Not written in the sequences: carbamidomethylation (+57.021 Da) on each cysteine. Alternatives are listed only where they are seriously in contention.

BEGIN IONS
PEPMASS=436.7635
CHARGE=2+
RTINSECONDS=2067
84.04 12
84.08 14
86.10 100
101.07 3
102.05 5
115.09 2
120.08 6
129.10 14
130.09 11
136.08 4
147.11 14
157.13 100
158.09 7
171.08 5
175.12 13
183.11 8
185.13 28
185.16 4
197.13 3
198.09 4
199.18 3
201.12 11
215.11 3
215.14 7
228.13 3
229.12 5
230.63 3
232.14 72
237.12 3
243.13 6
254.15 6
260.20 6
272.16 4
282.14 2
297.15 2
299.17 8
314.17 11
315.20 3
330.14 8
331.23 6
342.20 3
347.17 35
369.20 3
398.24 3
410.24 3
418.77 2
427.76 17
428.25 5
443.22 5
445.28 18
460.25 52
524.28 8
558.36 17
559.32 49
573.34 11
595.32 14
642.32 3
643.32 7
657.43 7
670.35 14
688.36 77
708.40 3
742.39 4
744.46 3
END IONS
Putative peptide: QSVINALK
Certainty: 99%
Next best: none
Formula: C38H69N11O12 | Theoretical neutral mass: 871.5127 Da | Precursor error: -0.3 ppm | Intensity explained: 33% | Bond coverage: 7 of 7
Identified fragments: immonium L/I 86.10, y4 445.28, y5 558.36, precursor-H2O++ 427.76, y1 147.11, y1-H2O 129.10, immonium K-NH3 84.08, b6-H2O 595.32, immonium Q-NH3 84.04, y1-NH3 130.09, b5-H2O 524.28, int(INA) 299.17, y6 657.43, y3 331.23, y2 260.20, b4 428.25, b2-H2O 198.09, y7 744.46, a1 101.07, b4-H2O 410.24, b7-H2O 708.40, int(VINA) 398.24, b3-H2O 297.15

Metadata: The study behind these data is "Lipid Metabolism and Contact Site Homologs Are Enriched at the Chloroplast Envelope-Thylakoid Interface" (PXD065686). Sample species: Lathyrus oleraceus. The sample: material: chloroplast membrane fraction; extract: sucrose gradient membrane fraction, in-gel tryptic digest. The digest was prepared with trypsin. Acquired on Orbitrap Eclipse.